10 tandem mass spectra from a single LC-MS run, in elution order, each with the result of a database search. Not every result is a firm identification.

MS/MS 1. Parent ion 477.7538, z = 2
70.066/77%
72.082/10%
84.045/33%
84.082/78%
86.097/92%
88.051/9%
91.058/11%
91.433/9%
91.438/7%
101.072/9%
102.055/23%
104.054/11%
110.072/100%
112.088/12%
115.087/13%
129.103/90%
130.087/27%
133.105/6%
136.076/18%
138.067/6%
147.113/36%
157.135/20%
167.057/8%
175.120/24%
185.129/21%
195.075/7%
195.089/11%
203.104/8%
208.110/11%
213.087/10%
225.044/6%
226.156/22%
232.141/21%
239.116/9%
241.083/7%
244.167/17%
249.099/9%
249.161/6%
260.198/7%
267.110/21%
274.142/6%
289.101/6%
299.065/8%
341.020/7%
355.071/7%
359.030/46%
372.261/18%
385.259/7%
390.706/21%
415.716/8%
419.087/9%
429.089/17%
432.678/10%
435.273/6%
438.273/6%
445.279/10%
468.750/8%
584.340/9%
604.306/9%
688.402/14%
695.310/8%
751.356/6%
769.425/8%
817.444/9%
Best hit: HEKDGQIK (prob. 70%)
Matched peaks:
m/z 84.045: immonium E-H2O
m/z 84.082: immonium K-NH3
m/z 86.097: immonium L/I
m/z 101.072: immonium Q
m/z 102.055: immonium E
m/z 110.072: immonium H
m/z 129.103: y1-H2O
m/z 130.087: y1-NH3
m/z 147.113: y1
m/z 239.116: a2
m/z 249.099: b2-H2O
m/z 260.198: y2
m/z 267.110: b2
m/z 445.279: y4
m/z 468.750: precursor-H2O²⁺
m/z 688.402: y6
m/z 695.310: b6
m/z 817.444: y7

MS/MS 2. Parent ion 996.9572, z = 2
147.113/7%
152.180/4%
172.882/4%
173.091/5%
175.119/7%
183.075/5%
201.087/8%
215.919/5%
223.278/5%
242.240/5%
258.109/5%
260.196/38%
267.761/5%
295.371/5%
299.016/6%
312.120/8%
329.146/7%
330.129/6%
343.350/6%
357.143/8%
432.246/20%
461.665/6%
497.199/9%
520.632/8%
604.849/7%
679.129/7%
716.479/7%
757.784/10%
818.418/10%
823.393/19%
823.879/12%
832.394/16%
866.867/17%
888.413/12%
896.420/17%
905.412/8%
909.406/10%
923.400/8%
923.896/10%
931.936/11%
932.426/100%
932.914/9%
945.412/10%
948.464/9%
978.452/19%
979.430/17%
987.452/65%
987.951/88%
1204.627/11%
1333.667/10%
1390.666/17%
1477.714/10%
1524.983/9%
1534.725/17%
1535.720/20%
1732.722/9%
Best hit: EAEQGSGEEKEEKEGDLK at M+1 (prob. 99%)
Molecular formula: C80H130N22O37
Bonds covered: 12 of 17
Protein's organism: Mus musculus
Matched peaks:
m/z 147.113: y1
m/z 173.091: a2
m/z 183.075: b2-H2O
m/z 201.087: b2
m/z 258.109: int(EQ)
m/z 260.196: y2
m/z 312.120: b3-H2O
m/z 329.146: int(AEQ)
m/z 330.129: b3
m/z 432.246: y4
m/z 497.199: b5-H2O
m/z 818.418: y7
m/z 823.393: y15-NH3²⁺
m/z 866.867: b16²⁺
m/z 896.420: y16²⁺
m/z 923.400: b17²⁺
m/z 923.896: b17²⁺ iso1
m/z 931.936: y17²⁺
m/z 987.452: precursor-H2O²⁺
m/z 987.951: precursor-NH3²⁺
m/z 1204.627: y10
m/z 1333.667: y11
m/z 1390.666: y12
m/z 1477.714: y13
m/z 1534.725: y14
m/z 1535.720: y14 iso1
m/z 1732.722: b16

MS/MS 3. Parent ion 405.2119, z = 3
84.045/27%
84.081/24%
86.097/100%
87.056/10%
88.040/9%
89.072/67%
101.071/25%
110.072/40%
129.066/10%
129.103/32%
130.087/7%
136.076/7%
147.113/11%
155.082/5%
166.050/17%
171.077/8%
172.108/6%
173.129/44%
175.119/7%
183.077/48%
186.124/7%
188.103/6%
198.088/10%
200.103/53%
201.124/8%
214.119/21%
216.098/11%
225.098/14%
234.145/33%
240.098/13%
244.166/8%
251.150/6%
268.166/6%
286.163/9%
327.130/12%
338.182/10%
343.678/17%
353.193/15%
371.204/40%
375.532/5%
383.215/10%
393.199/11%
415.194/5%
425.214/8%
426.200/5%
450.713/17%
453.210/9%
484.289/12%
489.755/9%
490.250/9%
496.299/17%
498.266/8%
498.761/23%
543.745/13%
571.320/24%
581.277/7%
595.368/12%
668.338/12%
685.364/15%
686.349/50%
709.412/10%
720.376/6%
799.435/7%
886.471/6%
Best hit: AQQSLN[Deamidated]SIHSK (prob. 99%)
Molecular formula: C50H84N16O19
Bonds covered: 9 of 10
Matched peaks:
m/z 84.045: immonium Q-NH3
m/z 84.081: immonium K-NH3
m/z 86.097: immonium L/I
m/z 101.071: immonium Q
m/z 110.072: immonium H
m/z 129.103: y1-H2O
m/z 130.087: y1-NH3
m/z 147.113: y1
m/z 172.108: a2
m/z 173.129: int(SL-CO)
m/z 183.077: b2-NH3
m/z 188.103: int(QS-CO)
m/z 198.088: int(QS-H2O)
m/z 200.103: b2
m/z 201.124: int(SL)
m/z 216.098: int(QS)
m/z 225.098: int(HS)
m/z 234.145: y2
m/z 251.150: int(IH)
m/z 286.163: y5²⁺
m/z 338.182: int(SIH)
m/z 343.678: y6²⁺
m/z 353.193: y3-H2O
m/z 371.204: y3
m/z 415.194: b4
m/z 425.214: int(SIHS)
m/z 453.210: int(N[Deamidated]SIH)
m/z 484.289: y4
m/z 498.761: y9-H2O²⁺
m/z 571.320: y5
m/z 668.338: y6-H2O
m/z 686.349: y6
m/z 799.435: y7
m/z 886.471: y8

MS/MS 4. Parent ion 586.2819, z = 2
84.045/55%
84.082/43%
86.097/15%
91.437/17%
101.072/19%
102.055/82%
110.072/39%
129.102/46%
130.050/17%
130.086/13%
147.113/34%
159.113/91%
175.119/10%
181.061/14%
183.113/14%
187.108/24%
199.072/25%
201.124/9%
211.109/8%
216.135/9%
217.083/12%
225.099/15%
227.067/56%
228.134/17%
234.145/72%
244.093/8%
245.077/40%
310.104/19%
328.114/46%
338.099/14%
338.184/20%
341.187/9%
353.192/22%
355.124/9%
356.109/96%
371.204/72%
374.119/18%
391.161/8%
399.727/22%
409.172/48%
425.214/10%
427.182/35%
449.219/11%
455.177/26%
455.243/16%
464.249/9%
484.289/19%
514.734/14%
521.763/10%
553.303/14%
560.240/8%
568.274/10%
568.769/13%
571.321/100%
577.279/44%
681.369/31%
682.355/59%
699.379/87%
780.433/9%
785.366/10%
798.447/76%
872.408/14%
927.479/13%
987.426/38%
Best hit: EN[Deamidated]EVQSLHSK (prob. 99%)
Molecular formula: C48H78N14O20
Bonds covered: 9 of 9
Protein's organism: Mus musculus
Matched peaks:
m/z 84.045: immonium E-H2O
m/z 84.082: immonium K-NH3
m/z 86.097: immonium L/I
m/z 101.072: immonium Q
m/z 102.055: a1
m/z 110.072: immonium H
m/z 129.102: y1-H2O
m/z 130.086: y1-NH3
m/z 147.113: y1
m/z 183.113: int(SL-H2O)
m/z 201.124: int(SL)
m/z 216.135: y2-H2O
m/z 217.083: a2
m/z 225.099: int(HS)
m/z 227.067: b2-H2O
m/z 228.134: int(VQ)
m/z 234.145: y2
m/z 245.077: b2
m/z 338.184: int(SLH)
m/z 341.187: y6-H2O²⁺
m/z 353.192: y3-H2O
m/z 356.109: b3-H2O
m/z 371.204: y3
m/z 374.119: b3
m/z 399.727: y7²⁺
m/z 425.214: int(SLHS)
m/z 455.177: b4-H2O
m/z 455.243: y8-H2O²⁺
m/z 464.249: y8²⁺
m/z 484.289: y4
m/z 521.763: y9²⁺
m/z 571.321: y5
m/z 577.279: precursor-H2O²⁺
m/z 681.369: y6-H2O
m/z 682.355: y6-NH3
m/z 699.379: y6
m/z 780.433: y7-H2O
m/z 798.447: y7

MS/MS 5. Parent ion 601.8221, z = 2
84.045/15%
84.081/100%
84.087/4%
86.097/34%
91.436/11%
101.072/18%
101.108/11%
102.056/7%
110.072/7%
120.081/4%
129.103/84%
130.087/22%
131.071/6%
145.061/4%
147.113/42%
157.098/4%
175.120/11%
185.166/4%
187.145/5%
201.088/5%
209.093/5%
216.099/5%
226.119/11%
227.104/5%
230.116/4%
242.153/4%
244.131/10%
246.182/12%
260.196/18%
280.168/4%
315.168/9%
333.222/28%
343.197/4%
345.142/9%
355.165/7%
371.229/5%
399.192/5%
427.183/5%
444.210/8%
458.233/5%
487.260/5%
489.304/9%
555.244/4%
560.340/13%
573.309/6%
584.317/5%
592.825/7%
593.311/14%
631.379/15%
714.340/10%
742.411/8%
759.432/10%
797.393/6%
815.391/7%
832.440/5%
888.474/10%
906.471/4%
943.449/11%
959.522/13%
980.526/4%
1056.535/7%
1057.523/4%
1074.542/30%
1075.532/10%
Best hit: KN[Deamidated]AEQAATQLK (prob. 99%)
Molecular formula: C50H87N15O19
Bonds covered: 10 of 10
Protein's organism: Mus musculus
Matched peaks:
m/z 84.045: immonium E-H2O
m/z 84.081: immonium K-NH3
m/z 86.097: immonium L/I
m/z 101.072: immonium Q
m/z 101.108: a1
m/z 102.056: immonium E
m/z 129.103: y1-H2O
m/z 130.087: y1-NH3
m/z 147.113: y1
m/z 201.088: int(AE)
m/z 226.119: b2-H2O
m/z 227.104: b2-NH3
m/z 230.116: int(TQ)
m/z 242.153: int(QL)
m/z 244.131: b2
m/z 260.196: y2
m/z 315.168: b3
m/z 343.197: int(TQL)
m/z 371.229: y3-NH3
m/z 399.192: b8-H2O²⁺
m/z 427.183: b4-NH3
m/z 444.210: b4
m/z 489.304: y4
m/z 555.244: b5-NH3
m/z 560.340: y5
m/z 592.825: precursor-H2O²⁺
m/z 593.311: precursor-NH3²⁺
m/z 631.379: y6
m/z 714.340: b7
m/z 742.411: y7-NH3
m/z 759.432: y7
m/z 815.391: b8
m/z 888.474: y8
m/z 943.449: b9
m/z 959.522: y9
m/z 1056.535: b10
m/z 1057.523: y10-NH3
m/z 1074.542: y10

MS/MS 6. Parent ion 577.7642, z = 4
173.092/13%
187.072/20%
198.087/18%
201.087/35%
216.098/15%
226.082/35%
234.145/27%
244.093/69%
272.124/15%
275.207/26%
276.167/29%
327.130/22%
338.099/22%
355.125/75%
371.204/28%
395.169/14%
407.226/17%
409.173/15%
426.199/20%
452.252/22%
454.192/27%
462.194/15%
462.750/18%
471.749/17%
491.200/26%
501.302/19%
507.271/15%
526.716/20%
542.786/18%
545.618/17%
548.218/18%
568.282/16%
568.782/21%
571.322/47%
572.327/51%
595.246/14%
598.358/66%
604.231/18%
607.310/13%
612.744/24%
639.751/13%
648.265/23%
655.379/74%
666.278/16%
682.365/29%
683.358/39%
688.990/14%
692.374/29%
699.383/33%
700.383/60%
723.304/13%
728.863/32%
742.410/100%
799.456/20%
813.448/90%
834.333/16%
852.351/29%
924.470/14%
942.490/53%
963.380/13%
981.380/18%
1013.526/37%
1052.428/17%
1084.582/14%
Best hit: N[Deamidated]QEAGHEAAGEEAAEASGPPEKK (prob. 95%)
Molecular formula: C94H146N28O40
Bonds covered: 11 of 22
Protein's organism: Mus musculus
Matched peaks:
m/z 173.092: int(EA-CO)
m/z 187.072: int(GE)
m/z 201.087: int(EA)
m/z 216.098: a2
m/z 226.082: b2-H2O
m/z 244.093: b2
m/z 272.124: int(EAA)
m/z 275.207: y2
m/z 355.125: b3-H2O
m/z 395.169: int(EAGH)
m/z 407.226: y8²⁺
m/z 452.252: int(PPEK)
m/z 462.750: y9-H2O²⁺
m/z 471.749: y9²⁺
m/z 501.302: y4
m/z 507.271: y10²⁺
m/z 542.786: y11²⁺
m/z 548.218: b11²⁺
m/z 598.358: y5
m/z 604.231: b12-NH3²⁺
m/z 607.310: y12²⁺
m/z 612.744: b12²⁺
m/z 639.751: b13-NH3²⁺
m/z 648.265: b13²⁺
m/z 655.379: y6
m/z 688.990: y21³⁺
m/z 742.410: y7
m/z 813.448: y8
m/z 924.470: y9-H2O
m/z 942.490: y9
m/z 1013.526: y10

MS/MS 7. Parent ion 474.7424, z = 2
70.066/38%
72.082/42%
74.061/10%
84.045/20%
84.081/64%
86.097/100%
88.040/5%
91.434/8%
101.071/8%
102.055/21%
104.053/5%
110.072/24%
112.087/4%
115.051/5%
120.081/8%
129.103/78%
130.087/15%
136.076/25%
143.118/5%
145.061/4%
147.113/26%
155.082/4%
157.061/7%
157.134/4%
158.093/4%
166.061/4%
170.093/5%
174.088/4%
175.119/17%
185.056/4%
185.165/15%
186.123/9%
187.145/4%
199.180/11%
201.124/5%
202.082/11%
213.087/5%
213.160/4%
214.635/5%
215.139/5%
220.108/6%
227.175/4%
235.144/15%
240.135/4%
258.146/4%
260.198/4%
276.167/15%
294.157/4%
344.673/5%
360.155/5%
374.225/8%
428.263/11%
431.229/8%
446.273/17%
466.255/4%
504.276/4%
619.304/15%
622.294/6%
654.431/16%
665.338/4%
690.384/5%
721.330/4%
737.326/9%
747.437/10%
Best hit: SGGKDVETR (prob. 90%)
Molecular formula: C37H65N13O16
Bonds covered: 7 of 8
Protein's organism: Mus musculus
Termini: one end was not made by the enzyme
Matched peaks:
m/z 72.082: immonium V
m/z 74.061: immonium T
m/z 84.045: immonium E-H2O
m/z 84.081: immonium K-NH3
m/z 88.040: immonium D
m/z 102.055: immonium E
m/z 112.087: immonium R-NH3
m/z 145.061: b2
m/z 158.093: y1-NH3
m/z 174.088: a3
m/z 175.119: y1
m/z 202.082: b3
m/z 276.167: y2
m/z 431.229: y8²⁺
m/z 504.276: y4
m/z 619.304: y5

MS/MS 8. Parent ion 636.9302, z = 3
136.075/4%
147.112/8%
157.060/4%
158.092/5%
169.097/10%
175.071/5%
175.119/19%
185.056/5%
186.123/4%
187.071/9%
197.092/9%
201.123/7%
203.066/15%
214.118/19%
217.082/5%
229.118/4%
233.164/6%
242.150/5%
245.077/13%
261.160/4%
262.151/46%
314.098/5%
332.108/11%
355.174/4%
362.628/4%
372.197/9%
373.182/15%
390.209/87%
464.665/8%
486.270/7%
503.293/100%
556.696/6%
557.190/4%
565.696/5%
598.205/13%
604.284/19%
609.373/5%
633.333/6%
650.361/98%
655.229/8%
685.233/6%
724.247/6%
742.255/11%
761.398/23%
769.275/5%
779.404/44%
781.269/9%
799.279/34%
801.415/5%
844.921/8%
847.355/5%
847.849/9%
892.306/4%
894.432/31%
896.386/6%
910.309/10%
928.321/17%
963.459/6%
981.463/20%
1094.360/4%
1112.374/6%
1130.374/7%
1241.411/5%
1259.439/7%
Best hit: VNSSGESGGESDEFLQSR + an aluminium ion in place of three protons (+23.958 Da) (site open) (prob. 90%)
Protein's organism: Mus musculus
Matched peaks:
m/z 157.060: int(SS-H2O)
m/z 158.092: y1-NH3
m/z 175.071: int(SS)
m/z 175.119: y1
m/z 185.056: int(SD-H2O)
m/z 186.123: a2
m/z 187.071: int(GE)
m/z 197.092: b2-NH3
m/z 203.066: int(SD)
m/z 214.118: b2
m/z 217.082: int(ES)
m/z 233.164: int(FL-CO)
m/z 242.150: int(LQ)
m/z 245.077: int(DE)
m/z 261.160: int(FL)
m/z 262.151: y2
m/z 314.098: int(ESD-H2O)
m/z 332.108: int(ESD)
m/z 372.197: y3-H2O
m/z 373.182: y3-NH3
m/z 390.209: y3
m/z 486.270: y4-NH3
m/z 503.293: y4
m/z 598.205: b6
m/z 633.333: y5-NH3
m/z 650.361: y5
m/z 685.233: b7
m/z 724.247: b8-H2O
m/z 742.255: b8
m/z 761.398: y6-H2O
m/z 779.404: y6
m/z 781.269: b9-H2O
m/z 799.279: b9
m/z 894.432: y7
m/z 910.309: b10-H2O
m/z 928.321: b10
m/z 963.459: y8-H2O
m/z 981.463: y8
m/z 1112.374: b12-H2O
m/z 1130.374: b12
m/z 1241.411: b13-H2O

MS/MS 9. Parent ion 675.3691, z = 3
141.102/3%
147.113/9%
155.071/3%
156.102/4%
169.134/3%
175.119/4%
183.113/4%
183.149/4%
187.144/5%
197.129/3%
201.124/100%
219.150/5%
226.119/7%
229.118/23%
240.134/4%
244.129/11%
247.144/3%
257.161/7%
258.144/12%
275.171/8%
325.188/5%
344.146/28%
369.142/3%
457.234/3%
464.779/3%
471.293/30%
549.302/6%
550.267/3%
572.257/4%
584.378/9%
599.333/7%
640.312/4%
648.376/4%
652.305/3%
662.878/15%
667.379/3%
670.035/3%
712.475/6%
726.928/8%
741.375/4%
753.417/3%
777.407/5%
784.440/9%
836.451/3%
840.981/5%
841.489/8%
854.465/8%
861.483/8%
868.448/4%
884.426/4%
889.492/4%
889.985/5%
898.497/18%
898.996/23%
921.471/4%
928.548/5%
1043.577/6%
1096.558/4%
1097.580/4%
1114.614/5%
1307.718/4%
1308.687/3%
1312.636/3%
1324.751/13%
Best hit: DIDLDKPLADSEKLPVQK (prob. 99%)
Molecular formula: C89H150N22O31
Bonds covered: 13 of 17
Protein's organism: Mus musculus
Termini: one end was not made by the enzyme
Matched peaks:
m/z 147.113: y1
m/z 169.134: int(PV-CO)
m/z 197.129: int(PV)
m/z 201.124: a2
m/z 229.118: b2
m/z 244.129: int(DK)
m/z 257.161: y2-H2O
m/z 258.144: y2-NH3
m/z 275.171: y2
m/z 325.188: int(PVQ)
m/z 344.146: b3
m/z 457.234: b4
m/z 464.779: y8²⁺
m/z 471.293: y4
m/z 549.302: y10-NH3²⁺
m/z 572.257: b5
m/z 584.378: y5
m/z 599.333: y16³⁺
m/z 662.878: y12²⁺
m/z 712.475: y6
m/z 726.928: y13²⁺
m/z 777.407: b14²⁺
m/z 784.440: y14²⁺
m/z 840.981: y15²⁺
m/z 841.489: y15²⁺ iso1
m/z 889.492: y16-H2O²⁺
m/z 889.985: y16-NH3²⁺
m/z 898.497: y16²⁺
m/z 898.996: y16²⁺ iso1
m/z 928.548: y8
m/z 1043.577: y9
m/z 1096.558: b10
m/z 1097.580: y10-NH3
m/z 1114.614: y10
m/z 1307.718: y12-NH3
m/z 1312.636: b12
m/z 1324.751: y12

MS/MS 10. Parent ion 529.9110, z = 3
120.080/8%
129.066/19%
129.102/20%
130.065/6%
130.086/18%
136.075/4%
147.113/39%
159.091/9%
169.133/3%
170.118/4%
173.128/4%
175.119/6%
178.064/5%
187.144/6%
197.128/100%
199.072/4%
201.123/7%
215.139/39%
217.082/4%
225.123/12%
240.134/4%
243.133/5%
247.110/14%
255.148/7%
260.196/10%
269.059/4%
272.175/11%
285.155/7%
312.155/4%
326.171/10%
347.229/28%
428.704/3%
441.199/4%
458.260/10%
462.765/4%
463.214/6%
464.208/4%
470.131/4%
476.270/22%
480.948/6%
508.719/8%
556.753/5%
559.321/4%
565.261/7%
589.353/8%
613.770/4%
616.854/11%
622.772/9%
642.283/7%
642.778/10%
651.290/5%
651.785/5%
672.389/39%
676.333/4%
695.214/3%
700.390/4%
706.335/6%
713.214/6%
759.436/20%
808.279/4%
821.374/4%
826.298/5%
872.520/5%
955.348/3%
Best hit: EITDLC[Carbamidomethyl]NELESLK with an aluminium ion in place of three protons (+23.958 Da); the site is not settled (prob. 90%)
Matched peaks:
m/z 129.102: y1-H2O
m/z 130.086: y1-NH3
m/z 147.113: y1
m/z 215.139: a2
m/z 225.123: b2-H2O
m/z 243.133: b2
m/z 260.196: y2
m/z 326.171: b3-H2O
m/z 347.229: y3
m/z 428.704: y7²⁺
m/z 441.199: b4-H2O
m/z 458.260: y4-H2O
m/z 476.270: y4
m/z 508.719: y8²⁺
m/z 556.753: y9-NH3²⁺
m/z 565.261: y9²⁺
m/z 589.353: y5
m/z 613.770: y10-H2O²⁺
m/z 622.772: y10²⁺

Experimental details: The biological material was derived from Mus musculus. Protease for the digest: trypsin. Tandem mass spectra were obtained on Q Exactive by means of HCD fragmentation.